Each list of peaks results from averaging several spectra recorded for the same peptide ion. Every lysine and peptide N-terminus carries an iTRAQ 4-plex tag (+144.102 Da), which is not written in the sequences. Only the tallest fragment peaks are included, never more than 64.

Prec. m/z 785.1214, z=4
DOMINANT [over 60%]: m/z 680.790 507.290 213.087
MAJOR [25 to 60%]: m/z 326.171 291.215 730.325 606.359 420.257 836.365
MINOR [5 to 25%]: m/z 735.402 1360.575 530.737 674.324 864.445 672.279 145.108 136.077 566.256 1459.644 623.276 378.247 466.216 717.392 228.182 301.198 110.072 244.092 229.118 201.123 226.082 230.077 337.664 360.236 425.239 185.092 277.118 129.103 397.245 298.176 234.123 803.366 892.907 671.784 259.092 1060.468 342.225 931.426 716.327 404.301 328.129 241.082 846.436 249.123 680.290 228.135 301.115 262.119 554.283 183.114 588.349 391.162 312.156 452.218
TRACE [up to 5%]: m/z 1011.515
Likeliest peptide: REEDEQEANDVPDLVENFEEVSKE (99%)
Modified residues: only the fixed ones | Calculated monoisotopic mass: 3136.4564 Da | Explained intensity: 83% | Stretches of unproven order: R1-D4, P12-D13, V15-N17, K23-E24
Annotation: y2 (420.257) | y3 (507.290) | y4 (606.359) | y5 (735.402) | y6 (864.445) | y7 (1011.515) | b4 (674.324) | b4++ (337.664) | b5 (803.366) | b6 (931.426) | b6++ (466.216) | b7 (1060.468) | b7++ (530.737) | b8++ (566.256) | b9++ (623.276) | b10 (1360.575) | b10++ (680.790) | b11 (1459.644) | b11++ (730.325) | b13++ (836.365) | b14++ (892.907) | y4-H2O (588.349) | y5-H2O (717.392) | y6-H2O (846.436) | b10-H2O++ (671.784) | b10-NH3++ (672.279) | PD-CO internal (185.092) | DL-CO internal (201.123) | PD internal (213.087) | EN-H2O internal (226.082) | DL internal (229.118) | ND internal (230.077) | NF-CO internal (234.123) | EE-H2O internal (241.082) | EN internal (244.092) | FE-CO internal (249.123) | EE internal (259.092) | NF internal (262.119) | FE internal (277.118) | AND internal (301.115) | DVP internal (312.156) | PDL internal (326.171) | SK-H2O internal (342.225) | SK internal (360.236) | ENF internal (391.162) | VPDL internal (425.239) | PDLVE internal (554.283) | tag ion (145.108)

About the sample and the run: organism=Plasmodium falciparum. Fragmentation was carried out by HCD.